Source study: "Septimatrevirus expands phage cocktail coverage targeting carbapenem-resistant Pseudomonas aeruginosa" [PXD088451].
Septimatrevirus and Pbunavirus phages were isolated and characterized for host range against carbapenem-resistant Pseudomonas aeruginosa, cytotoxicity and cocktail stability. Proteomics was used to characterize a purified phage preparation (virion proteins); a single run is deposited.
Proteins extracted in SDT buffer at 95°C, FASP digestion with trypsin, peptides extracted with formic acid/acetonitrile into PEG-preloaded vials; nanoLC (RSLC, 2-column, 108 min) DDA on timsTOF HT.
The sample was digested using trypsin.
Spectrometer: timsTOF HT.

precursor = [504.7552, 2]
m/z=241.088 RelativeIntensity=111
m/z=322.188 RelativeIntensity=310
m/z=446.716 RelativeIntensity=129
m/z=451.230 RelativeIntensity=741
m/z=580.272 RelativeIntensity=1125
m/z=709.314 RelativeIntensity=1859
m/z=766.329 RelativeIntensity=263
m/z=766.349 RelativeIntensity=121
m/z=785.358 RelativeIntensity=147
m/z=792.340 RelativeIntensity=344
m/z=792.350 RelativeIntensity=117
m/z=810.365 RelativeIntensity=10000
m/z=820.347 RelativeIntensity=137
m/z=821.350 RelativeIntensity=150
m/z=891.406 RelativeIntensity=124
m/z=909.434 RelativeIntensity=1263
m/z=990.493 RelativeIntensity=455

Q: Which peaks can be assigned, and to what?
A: {"y2": 322.188, "y3": 451.230, "y4": 580.272, "y5": 709.314, "y6-H2O": 792.350, "y6": 810.365, "y7": 909.434}

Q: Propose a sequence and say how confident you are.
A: VVTEEEFR
Confidence: 99%

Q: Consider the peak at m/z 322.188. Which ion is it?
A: The m/z 322.188 peak is y2, meaning the last 2 residues (FR), charge 1+.

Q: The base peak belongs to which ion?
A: You are looking at y6 at m/z 810.365, which corresponds to the last 6 residues (TEEEFR), charge 1+.

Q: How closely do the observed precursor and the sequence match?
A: Against the calculated m/z of 504.7535, the error is +3.4 ppm.